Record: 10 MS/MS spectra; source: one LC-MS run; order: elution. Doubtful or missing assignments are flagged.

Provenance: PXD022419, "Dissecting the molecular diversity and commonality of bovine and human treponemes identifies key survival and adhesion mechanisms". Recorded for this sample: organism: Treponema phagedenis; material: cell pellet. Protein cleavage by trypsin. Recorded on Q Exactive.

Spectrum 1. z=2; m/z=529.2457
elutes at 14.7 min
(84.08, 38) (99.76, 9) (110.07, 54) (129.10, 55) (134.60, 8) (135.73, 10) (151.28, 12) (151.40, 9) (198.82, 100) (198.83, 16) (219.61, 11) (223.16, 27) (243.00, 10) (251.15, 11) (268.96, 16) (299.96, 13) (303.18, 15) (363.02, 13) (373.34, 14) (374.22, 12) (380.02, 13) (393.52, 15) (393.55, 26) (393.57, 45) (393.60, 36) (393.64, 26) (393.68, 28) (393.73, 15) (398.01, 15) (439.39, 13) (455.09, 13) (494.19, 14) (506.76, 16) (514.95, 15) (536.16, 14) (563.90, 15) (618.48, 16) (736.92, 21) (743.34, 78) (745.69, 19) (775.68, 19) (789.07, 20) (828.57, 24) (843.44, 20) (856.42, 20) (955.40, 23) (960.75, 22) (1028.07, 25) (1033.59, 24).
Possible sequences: none found
Observed mass: 1056.477 Da

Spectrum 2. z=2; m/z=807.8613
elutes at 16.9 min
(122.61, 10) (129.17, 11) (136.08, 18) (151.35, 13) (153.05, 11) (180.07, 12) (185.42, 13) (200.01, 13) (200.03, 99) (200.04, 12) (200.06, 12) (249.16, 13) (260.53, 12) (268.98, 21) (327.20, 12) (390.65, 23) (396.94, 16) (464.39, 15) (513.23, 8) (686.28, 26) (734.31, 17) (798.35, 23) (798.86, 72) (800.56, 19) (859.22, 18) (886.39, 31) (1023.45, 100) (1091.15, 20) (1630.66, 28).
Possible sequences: no confident match
Observed mass: 1613.708 Da

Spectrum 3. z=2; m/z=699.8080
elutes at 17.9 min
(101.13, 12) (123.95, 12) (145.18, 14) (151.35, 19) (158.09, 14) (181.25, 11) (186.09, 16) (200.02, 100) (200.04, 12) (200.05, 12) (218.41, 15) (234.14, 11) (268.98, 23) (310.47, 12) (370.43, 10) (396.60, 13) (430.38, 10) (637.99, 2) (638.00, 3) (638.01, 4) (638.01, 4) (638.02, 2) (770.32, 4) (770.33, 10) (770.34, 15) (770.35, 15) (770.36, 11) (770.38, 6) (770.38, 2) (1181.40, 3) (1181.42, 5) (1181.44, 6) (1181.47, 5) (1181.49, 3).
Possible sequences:
- NAGNTGNPMEEHK - 60%
- another sequence or form - 40%
Observed mass: 1397.601 Da
Explained peaks:
| m/z | ion |
|---|---|
| 770.35 | y6 |
| 186.09 | b2 |
| 158.09 | a2 |

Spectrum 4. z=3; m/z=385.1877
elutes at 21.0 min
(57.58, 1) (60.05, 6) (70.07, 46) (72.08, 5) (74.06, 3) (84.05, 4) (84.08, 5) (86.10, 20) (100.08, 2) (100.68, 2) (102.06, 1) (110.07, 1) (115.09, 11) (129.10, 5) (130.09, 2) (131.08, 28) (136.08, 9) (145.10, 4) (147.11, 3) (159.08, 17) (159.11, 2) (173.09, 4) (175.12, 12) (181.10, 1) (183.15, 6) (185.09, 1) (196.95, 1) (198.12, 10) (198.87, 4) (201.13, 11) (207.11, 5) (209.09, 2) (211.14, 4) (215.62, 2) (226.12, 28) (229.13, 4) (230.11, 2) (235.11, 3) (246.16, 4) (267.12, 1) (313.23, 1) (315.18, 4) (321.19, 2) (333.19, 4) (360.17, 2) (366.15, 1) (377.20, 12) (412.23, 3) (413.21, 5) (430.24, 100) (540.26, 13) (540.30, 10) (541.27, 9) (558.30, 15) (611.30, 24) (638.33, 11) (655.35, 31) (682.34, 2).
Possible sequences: unassigned
Observed mass: 1152.541 Da
Seems to contain ions of: SAAYMAR [z=2] - b2 159.08, y1 175.12, b3 230.11, y2 246.16, y3 377.20, y4 540.26, y5 611.30, y6 682.34

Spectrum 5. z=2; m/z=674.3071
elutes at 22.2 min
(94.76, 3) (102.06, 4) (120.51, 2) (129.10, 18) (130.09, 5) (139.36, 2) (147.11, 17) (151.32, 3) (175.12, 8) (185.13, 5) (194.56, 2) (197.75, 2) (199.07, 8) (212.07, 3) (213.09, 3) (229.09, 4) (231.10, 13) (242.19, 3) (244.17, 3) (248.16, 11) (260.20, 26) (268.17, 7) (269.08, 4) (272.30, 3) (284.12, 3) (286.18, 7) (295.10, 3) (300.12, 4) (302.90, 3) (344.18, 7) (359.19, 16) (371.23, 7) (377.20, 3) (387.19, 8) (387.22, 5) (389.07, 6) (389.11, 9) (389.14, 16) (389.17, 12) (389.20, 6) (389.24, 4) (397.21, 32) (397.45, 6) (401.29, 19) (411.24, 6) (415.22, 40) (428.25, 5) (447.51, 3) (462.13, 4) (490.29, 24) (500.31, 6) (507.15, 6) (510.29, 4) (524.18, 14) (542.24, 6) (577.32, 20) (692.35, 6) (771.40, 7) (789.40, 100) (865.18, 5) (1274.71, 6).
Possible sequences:
- ESNNNPDSLETK - 99%
Modified residues: none
Mass error: +3.4 ppm
Bonds covered: 7 of 11
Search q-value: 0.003
Protein: Uncharacterized protein (FUT82_04320, A0A0B7GSV0)
Position in protein: 3-14
Observed mass: 1346.600 Da
Explained peaks:
| m/z | ion |
|---|---|
| 147.11 | y1 |
| 248.16 | y2 |
| 377.20 | y3 |
| 490.29 | y4 |
| 577.32 | y5 |
| 692.35 | y6 |
| 789.40 | y7 |
| 129.10 | y1-H2O |
| 130.09 | y1-NH3 |
| 359.19 | y3-H2O |
| 199.07 | b2-H2O |
| 102.06 | a1 |
| 300.12 | int PDS |
| 344.18 | int LET |
| 542.24 | int PDSLE |

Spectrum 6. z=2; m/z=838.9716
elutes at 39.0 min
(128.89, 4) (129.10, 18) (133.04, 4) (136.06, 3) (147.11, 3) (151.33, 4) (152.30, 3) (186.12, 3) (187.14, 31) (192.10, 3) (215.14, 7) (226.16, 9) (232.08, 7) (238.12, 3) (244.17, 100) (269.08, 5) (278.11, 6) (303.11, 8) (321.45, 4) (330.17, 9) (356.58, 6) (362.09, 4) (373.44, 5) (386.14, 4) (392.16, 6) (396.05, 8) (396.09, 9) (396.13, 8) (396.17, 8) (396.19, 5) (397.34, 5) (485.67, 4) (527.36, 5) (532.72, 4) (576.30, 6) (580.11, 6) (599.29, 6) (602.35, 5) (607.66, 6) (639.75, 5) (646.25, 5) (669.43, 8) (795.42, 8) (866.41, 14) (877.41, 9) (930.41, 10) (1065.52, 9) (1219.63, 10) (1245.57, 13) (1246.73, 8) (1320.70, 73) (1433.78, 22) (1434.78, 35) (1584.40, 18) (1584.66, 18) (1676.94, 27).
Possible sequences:
- TLDAGGDKHIAALGIPK - 90%
Modified residues: none
Mass error: +1.7 ppm
Bonds covered: 7 of 16
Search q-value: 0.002
Protein: Phosphoenolpyruvate-protein phosphotransferase (ptsI, A0A0B7GSZ7)
Position in protein: 335-351
Observed mass: 1675.929 Da
Explained peaks:
| m/z | ion |
|---|---|
| 147.11 | y1 |
| 244.17 | y2 |
| 527.36 | y5 |
| 669.43 | y7 |
| 215.14 | b2 |
| 330.17 | b3 |
| 1320.70 | b14 |
| 1433.78 | b15 |
| 129.10 | y1-H2O |
| 226.16 | y2-H2O |
| 187.14 | a2 |
| 1676.94 | precursor |
| 1434.78 | b15 13C |

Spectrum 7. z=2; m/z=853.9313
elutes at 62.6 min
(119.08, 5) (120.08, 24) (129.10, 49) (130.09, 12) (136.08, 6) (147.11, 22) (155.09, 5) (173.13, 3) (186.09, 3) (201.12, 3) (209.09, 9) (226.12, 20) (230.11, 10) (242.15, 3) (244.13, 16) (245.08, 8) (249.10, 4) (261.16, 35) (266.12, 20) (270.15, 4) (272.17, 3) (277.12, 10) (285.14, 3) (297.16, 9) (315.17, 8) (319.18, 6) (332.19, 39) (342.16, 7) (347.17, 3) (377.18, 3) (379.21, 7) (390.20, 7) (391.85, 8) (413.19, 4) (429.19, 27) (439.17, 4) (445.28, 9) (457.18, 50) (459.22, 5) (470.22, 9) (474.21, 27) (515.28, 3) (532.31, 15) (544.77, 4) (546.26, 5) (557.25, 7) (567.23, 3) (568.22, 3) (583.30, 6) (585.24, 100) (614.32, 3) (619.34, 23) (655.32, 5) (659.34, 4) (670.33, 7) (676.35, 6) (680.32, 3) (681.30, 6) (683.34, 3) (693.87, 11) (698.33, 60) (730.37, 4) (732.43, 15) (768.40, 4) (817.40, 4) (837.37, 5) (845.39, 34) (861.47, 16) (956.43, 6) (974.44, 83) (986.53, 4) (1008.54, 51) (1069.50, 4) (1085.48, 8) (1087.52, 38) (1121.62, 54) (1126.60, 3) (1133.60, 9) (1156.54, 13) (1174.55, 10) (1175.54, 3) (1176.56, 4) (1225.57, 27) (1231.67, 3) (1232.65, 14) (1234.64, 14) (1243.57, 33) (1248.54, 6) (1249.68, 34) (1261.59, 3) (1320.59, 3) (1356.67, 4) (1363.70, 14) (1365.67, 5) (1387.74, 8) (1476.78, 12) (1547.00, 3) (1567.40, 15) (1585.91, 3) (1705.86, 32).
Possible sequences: not identified
Observed mass: 1705.848 Da
Seems to contain ions of: DGFHQIFELSSIANK [z=2] - y1 147.11, y2 261.16, y3 332.19, y4 445.28, b4 457.18, y5 532.31, b5 585.24, y6 619.34, b6 698.33, y7 732.43, b7 845.39, y8 861.47, b8 974.44, y9 1008.54, b9 1087.52, y10 1121.62, b10 1174.55, y11 1249.68, b11 1261.59

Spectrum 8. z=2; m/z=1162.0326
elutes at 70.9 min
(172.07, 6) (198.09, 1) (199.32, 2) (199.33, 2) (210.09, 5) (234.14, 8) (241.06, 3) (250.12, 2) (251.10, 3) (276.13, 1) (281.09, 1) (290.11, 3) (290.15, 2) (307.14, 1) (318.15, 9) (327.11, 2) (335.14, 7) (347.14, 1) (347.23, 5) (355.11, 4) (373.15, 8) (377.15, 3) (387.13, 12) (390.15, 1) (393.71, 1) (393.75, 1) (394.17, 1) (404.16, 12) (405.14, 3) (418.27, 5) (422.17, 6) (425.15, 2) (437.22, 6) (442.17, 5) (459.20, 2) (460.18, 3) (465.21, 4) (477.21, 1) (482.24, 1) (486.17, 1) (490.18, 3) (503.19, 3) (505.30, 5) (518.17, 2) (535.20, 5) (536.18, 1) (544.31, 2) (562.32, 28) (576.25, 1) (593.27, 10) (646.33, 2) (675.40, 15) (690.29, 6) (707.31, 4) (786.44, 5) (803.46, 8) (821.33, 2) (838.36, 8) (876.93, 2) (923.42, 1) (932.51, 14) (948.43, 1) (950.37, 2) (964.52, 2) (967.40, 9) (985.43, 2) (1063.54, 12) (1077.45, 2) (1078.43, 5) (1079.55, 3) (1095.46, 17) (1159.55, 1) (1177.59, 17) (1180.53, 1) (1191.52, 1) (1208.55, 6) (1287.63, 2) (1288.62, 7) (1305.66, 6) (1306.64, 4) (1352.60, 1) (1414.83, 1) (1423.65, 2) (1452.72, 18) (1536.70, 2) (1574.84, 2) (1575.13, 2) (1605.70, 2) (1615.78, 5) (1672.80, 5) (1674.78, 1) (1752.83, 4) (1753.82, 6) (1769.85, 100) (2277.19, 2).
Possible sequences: none found
Observed mass: 2322.051 Da
Seems to contain ions of: GNYSMPGYFQNMEQIGSALSK [z=2] - b2 172.07, y2 234.14, b3 335.14, y3 347.23, y4 418.27, b4 422.17, y5 505.30, y6 562.32, y7 675.40, y8 803.46, y9 932.51, y10 1063.54, y11 1177.59, y13 1452.72, y14 1615.78, y15 1672.80, y16 1769.85

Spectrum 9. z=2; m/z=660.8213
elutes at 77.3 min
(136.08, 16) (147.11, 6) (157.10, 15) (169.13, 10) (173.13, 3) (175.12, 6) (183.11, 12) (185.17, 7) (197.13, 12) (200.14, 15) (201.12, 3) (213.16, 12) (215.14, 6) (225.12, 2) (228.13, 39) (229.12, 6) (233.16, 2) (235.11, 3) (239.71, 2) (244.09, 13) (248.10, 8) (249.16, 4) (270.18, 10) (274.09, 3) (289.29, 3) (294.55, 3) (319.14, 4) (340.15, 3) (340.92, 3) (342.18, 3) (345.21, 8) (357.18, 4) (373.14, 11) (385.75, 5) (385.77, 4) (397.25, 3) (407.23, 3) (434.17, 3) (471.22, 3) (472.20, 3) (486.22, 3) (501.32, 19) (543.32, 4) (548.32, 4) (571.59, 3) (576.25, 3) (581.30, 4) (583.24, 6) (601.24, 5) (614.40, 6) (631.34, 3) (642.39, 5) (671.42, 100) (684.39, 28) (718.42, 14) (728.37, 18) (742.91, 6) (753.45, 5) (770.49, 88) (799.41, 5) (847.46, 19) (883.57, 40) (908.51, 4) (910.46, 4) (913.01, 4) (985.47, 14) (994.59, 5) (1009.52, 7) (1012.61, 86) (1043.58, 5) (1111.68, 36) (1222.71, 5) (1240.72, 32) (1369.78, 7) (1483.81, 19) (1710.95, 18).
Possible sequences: none found
Observed mass: 1319.628 Da

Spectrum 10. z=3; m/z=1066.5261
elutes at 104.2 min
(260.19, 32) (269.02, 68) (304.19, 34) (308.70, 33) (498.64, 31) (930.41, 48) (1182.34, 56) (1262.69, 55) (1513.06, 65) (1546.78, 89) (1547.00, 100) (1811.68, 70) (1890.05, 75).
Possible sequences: none found
Observed mass: 3196.556 Da